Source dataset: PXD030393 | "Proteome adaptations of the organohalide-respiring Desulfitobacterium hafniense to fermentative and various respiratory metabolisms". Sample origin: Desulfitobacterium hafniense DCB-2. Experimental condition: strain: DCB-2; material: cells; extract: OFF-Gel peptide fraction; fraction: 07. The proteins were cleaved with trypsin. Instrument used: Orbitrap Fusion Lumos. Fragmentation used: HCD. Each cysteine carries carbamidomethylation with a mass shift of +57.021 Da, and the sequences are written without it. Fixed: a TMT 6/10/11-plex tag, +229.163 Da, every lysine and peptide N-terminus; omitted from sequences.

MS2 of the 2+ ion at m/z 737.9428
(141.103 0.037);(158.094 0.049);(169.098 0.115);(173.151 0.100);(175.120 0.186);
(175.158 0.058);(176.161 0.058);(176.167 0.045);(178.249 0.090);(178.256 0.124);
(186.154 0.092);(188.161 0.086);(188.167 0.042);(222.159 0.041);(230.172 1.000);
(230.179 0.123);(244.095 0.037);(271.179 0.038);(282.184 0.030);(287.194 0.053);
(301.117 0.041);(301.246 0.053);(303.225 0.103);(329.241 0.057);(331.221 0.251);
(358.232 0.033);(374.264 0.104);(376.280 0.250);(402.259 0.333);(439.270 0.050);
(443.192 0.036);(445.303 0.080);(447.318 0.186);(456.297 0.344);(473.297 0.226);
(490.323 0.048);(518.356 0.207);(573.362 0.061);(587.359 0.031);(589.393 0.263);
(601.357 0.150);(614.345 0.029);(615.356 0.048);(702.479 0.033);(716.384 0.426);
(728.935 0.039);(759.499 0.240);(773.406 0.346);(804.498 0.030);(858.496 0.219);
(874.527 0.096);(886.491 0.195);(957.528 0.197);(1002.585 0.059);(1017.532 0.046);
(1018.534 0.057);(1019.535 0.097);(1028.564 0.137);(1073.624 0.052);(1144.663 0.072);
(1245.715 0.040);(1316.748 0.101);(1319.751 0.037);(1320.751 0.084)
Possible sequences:
1. TAAQDGIAAAK, probability 99%
PTMs: only the fixed ones
Calculated monoisotopic mass: 1473.8557 Da
Mass error: +10.4 ppm
Backbone bonds with an ion: 10 of 10
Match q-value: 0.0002
Species: Desulfitobacterium hafniense
Order not shown by the fragments: none
Interpreted peaks: 230.172: tag ion, 716.384: b5, 773.406: b6, 402.259: b2, 589.393: y4, 331.221: b1, 376.280: y1, 759.499: y6, 473.297: b3, 858.496: a7, 518.356: y3, 957.528: b8, 886.491: b7, 447.318: y2, 601.357: b4, 1028.564: b9, 374.264: a2, 303.225: a1, 874.527: y7, 445.303: a3, 1144.663: y10, 573.362: a4, 1002.585: y8, 1073.624: y9, 301.117: QDG internal, 728.935: precursor-H2O++, 244.095: QD internal, 702.479: y5